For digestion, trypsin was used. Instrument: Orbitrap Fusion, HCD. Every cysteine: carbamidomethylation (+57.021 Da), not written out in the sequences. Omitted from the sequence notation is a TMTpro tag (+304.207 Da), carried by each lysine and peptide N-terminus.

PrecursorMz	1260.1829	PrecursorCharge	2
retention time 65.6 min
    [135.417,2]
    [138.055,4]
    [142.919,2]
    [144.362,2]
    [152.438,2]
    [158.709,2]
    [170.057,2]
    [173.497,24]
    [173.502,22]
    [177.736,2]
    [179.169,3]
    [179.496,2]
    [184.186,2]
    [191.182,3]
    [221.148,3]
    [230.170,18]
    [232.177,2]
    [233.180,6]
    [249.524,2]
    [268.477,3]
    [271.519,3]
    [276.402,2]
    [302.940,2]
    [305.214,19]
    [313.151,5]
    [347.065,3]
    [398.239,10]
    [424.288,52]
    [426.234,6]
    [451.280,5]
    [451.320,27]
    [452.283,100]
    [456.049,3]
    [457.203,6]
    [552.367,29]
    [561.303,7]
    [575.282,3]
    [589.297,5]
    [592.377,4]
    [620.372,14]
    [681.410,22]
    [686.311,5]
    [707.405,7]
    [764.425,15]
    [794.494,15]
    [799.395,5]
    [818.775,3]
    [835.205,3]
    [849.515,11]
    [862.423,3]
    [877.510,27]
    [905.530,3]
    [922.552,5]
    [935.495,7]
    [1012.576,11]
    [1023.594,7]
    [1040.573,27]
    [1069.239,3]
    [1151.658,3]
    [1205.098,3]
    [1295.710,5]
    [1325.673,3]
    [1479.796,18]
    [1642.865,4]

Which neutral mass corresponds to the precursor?
The value is 2518.351 Da, the product of (m/z − 1.00728) and 2.

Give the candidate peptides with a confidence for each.
FPASGLYPSGSQTQIETK
P(correct): 0.99
Other candidates: none

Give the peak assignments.
- 451.320: y_1
- 552.367: y_2
- 681.410: y_3
- 794.494: y_4
- 922.552: y_5
- 1023.594: y_6
- 1151.658: y_7
- 1295.710: y_9
- 1479.796: y_11
- 1642.865: y_12
- 452.283: b_1
- 620.372: b_3
- 707.405: b_4
- 764.425: b_5
- 877.510: b_6
- 1040.573: b_7
- 905.530: y_5-NH3
- 424.288: a_1
- 592.377: a_3
- 849.515: a_6
- 1012.576: a_7
- 313.151: int PASG
- 426.234: int PASGL
- 457.203: int PSGSQ
- 589.297: int PASGLY
- 305.214: cleaved tag

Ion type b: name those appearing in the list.
b1, b3, b4, b5, b6 and b7.